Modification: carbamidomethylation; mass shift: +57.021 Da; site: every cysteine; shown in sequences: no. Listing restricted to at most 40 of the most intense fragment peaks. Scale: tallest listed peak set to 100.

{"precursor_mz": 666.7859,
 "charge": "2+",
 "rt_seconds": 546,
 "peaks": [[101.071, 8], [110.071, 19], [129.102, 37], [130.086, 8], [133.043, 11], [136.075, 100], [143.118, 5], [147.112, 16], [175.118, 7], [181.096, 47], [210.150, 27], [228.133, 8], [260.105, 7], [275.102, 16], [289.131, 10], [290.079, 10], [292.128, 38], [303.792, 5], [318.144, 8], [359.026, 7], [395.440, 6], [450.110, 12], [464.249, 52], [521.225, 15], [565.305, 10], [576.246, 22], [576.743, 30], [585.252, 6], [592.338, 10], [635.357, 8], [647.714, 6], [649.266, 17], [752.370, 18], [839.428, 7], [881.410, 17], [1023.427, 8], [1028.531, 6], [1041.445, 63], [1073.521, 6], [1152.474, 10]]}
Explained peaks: 147.112 (y1+) | 464.249 (y4+) | 592.338 (y5+) | 752.370 (y6+) | 881.410 (y7+) | 1041.445 (y8+) | 521.225 (y8++) | 585.252 (y9++) | 292.128 (b2+) | 129.102 (y1-H2O+) | 130.086 (y1-NH3+) | 1023.427 (y8-H2O+) | 1152.474 (y9-NH3+) | 576.246 (y9-H2O++) | 576.743 (y9-NH3++) | 275.102 (b2-NH3+) | 289.131 (internal CK) | 290.079 (internal CE) | 318.144 (internal PGY) | 450.110 (internal CEC) | 101.071 (imm Q) | 133.043 (imm C(cam)) | 136.075 (imm Y)
Candidates:
1. YQCECKPGYK [high, 99%]
Modifications: only the fixed ones
Precursor mass error: -4.9 ppm
Explained intensity: 73%
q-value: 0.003
Protein match: Sushi, von Willebrand factor type A, EGF and pentraxin domain-containing protein 1-like (LOC116291852, A0A6P8HQJ9)

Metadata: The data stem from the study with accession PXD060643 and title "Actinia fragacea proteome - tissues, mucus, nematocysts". The sample under study is from Actinia fragacea. Conditions of this sample: extract: SDT buffer protein extract, trypsin digest. The proteins had been digested by trypsin. Tandem mass spectra were obtained on Q Exactive HF.